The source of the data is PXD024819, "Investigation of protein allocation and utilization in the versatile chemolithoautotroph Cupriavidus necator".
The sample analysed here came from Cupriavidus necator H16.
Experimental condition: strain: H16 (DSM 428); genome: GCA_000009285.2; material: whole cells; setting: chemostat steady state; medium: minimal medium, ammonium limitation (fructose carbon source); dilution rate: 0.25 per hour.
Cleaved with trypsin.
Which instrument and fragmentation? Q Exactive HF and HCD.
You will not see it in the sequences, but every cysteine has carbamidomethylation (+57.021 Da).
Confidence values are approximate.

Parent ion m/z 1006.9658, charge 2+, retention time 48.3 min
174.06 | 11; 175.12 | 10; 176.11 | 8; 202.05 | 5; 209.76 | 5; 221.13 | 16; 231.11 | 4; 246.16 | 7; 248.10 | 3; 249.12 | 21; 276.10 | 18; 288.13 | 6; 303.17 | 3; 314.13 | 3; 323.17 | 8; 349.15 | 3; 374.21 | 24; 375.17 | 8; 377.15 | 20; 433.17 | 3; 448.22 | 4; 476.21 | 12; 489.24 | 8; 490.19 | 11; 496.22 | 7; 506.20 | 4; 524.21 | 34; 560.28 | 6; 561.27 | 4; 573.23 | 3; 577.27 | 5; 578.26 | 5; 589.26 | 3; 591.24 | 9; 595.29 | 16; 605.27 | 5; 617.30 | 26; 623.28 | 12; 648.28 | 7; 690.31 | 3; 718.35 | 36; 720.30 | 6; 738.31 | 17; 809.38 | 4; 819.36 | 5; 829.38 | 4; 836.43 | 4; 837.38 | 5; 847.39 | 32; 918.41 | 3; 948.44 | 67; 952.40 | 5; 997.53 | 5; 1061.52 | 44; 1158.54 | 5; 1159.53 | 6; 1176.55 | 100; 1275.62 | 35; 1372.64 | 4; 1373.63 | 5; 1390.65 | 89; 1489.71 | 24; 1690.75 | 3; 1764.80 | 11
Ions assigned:
y11	1176.55
y13	1390.65
y9	948.44
y10	1061.52
y7	718.35
y12	1275.62
b4	524.21
y8	847.39
y6	617.30
y14	1489.71
y3	374.21
b2	249.12
TGW(+31.99) internal	377.15
GW(+31.99) internal	276.10
b6	738.31
a2	221.13
a5	595.29
TGW(+31.99)V internal	476.21
b5	623.28
GW(+31.99)VD internal	490.19
y16	1764.80
y1	175.12
GW(+31.99)V internal	375.17
y4	489.24
y2	246.16
a4	496.22
b6-18	720.30
b3-18	288.13
y5	560.28
y11-18 isotope	1159.53
b5-18	605.27
b7	837.38
b8	952.40
y11-18	1158.54
b7-18	819.36
y13-17	1373.63
y13-18	1372.64
b2-18	231.11
b4-18	506.20
y8-18	829.38
a7	809.38
W(+31.99)VD internal	433.17
GW(+31.99)-28 internal	248.10
y15-17	1690.75
Best match: FTGW(+31.99)VDVDLTETGADQAR
Reliability: 90%
Modifications: dioxidation on W4 | Formula: C86H129N23O33 | Calculated monoisotopic mass: 2011.9123 Da | Precursor mass error: +2.4 ppm | Intensity explained: 88% | Bonds covered: 15 of 17 | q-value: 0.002 | Neutral mass: 2011.917 Da | Order not fixed by the main ion series: F1-T2, G3-W4